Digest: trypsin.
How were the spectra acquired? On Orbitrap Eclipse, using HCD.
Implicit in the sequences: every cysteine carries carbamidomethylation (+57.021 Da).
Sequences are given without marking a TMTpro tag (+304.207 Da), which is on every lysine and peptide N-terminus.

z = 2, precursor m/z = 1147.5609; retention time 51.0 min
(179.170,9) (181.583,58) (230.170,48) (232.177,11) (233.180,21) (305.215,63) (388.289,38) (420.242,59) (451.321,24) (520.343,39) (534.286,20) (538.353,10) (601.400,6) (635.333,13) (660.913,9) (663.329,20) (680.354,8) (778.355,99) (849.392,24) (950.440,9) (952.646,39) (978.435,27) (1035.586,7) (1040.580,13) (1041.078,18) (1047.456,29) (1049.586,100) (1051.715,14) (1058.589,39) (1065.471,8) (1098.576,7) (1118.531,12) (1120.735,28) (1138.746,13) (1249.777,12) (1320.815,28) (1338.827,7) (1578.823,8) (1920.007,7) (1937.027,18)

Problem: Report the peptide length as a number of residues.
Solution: 11 residues long.

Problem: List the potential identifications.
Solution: {"DNEDAES[Phospho]VKS[Phospho]K": "firm"}

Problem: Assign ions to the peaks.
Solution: whole tag 305.215, b1 420.242, y1 451.321, y2-H3PO4 520.343, b2 534.286, a3 635.333, b3 663.329, b4 778.355, b5 849.392, a6 950.440, y3-H3PO4 952.646, b6 978.435, b7-H3PO4 1047.456, y4-H3PO4 1051.715, precursor-H3PO4 2+ 1098.576, b9-H3PO4 1578.823